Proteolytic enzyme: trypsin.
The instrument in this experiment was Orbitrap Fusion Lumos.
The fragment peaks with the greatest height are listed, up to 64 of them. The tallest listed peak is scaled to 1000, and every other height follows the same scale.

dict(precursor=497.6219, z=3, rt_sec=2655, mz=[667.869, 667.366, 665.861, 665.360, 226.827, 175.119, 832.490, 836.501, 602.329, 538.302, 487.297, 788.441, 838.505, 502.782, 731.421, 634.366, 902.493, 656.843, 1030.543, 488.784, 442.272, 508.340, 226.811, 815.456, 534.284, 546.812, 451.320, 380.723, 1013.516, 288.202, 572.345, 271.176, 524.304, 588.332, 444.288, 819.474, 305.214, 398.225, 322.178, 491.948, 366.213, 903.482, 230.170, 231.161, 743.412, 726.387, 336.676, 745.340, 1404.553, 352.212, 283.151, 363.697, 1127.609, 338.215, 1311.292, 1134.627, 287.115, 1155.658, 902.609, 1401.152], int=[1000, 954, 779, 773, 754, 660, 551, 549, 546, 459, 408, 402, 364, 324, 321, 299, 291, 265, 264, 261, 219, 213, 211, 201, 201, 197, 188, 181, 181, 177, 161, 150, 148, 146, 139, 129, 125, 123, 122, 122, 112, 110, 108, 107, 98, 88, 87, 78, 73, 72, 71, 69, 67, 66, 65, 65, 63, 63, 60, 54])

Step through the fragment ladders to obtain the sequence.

For precursor m/z 497.6219 and charge 3+: neutral mass 1489.844 Da.

y series | from C-terminus | start H2O + H+ (19.018):
y1 175.119: +156.101 = R
y2 288.202: +113.083 = L/I
y4 487.297: +199.095 = a gap (could be A + Q, in either order)
y5 634.366: +147.069 = F
y6 731.421: +97.055 = P
y7 788.441: +57.020 = G
y9 1030.543: +242.102 = a gap (could be N + Q, in either order)
From the end of the y ladder to the whole peptide (MH+): 460.31 = R with the terminal +304.21

Sequence with mass gaps: (+304.21)-R<242.102>GPF<199.095>LR. I and L are not distinguished.

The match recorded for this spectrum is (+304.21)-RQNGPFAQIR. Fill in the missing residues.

QN accounts for the 242.102 gap (calc. 242.102).
AQ accounts for the 199.095 gap (calc. 199.096).
The whole peptide comes to 1489.844 Da, against 1489.844 measured.

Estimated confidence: 99%
What each peak is: y1 at 175.119; y2 at 288.202; y4 at 487.297; y5 at 634.366; y6 at 731.421; y6^2+ at 366.213; y7 at 788.441; y9 at 1030.543; b1^2+ at 231.161; b3^2+ at 352.212; b4^2+ at 380.723; b6^2+ at 502.782; b7^2+ at 538.302; b8^2+ at 602.329; y2-NH3 at 271.176; y9-NH3 at 1013.516; b2-NH3 at 572.345; b4-NH3 at 743.412; p-NH3^3+ at 491.948; cleaved tag at 305.214